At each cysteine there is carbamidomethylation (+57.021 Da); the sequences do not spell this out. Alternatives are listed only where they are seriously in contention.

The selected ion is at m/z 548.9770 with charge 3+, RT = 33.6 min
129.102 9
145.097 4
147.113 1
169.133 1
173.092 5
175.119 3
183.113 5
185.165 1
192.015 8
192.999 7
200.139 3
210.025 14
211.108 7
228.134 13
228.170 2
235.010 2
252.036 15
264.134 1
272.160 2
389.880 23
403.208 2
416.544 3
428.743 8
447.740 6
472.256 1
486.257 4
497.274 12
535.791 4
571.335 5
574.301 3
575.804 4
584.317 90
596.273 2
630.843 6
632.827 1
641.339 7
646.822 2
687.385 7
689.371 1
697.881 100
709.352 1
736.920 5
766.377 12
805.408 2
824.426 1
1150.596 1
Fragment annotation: y_1 at 147.11, y_10²⁺ at 574.30, y_11²⁺ at 630.84, y_12²⁺ at 687.39, y_13²⁺ at 736.92, b_2 at 173.09, b_3 at 272.16, y_1-H2O at 129.10, a_2 at 145.10
Sequence: TAVLLSEEDRATVLK (0.90)
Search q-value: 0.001
From protein: DNA-directed RNA polymerase, mitochondrial (POLRMT, O00411)
Position in protein: 335-349
Protein's organism: Homo sapiens
Measured neutral mass: 1643.909 Da
Peptide ends: one end was not made by the enzyme

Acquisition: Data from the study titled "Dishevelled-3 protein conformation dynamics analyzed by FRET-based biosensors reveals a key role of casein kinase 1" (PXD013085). Sampled organism(s): Homo sapiens. Cleavage enzyme: trypsin. Fragmentation used: HCD.